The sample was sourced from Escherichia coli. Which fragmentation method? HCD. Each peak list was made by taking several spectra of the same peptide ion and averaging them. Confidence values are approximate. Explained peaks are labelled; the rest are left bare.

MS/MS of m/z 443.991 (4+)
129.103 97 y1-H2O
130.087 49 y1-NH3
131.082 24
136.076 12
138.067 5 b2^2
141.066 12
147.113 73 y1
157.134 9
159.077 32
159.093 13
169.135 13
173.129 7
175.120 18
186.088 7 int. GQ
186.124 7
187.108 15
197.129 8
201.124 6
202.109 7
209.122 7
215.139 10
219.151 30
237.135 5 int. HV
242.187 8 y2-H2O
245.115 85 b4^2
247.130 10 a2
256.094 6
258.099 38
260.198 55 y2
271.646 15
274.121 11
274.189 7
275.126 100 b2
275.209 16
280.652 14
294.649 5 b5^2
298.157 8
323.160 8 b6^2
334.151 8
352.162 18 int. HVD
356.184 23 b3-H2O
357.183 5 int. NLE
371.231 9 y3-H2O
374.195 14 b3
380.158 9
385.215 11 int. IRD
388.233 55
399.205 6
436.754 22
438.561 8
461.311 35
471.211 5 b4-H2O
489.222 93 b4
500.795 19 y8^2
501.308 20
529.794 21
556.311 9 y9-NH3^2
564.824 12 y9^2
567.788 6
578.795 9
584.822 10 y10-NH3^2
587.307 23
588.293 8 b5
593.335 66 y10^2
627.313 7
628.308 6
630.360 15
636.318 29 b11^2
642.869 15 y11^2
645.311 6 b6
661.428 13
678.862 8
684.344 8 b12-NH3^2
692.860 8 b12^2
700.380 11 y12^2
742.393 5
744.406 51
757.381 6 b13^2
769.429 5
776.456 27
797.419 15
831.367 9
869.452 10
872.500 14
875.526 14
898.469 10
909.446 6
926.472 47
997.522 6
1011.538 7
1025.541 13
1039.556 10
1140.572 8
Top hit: HHVDVGQIRDNLEIK [almost certain]
Formula: C76H125N25O24
Intensity explained: 51%
Cleavages seen: 10 of 14
Taxon: Escherichia coli
Order not shown by the fragments: I8-N11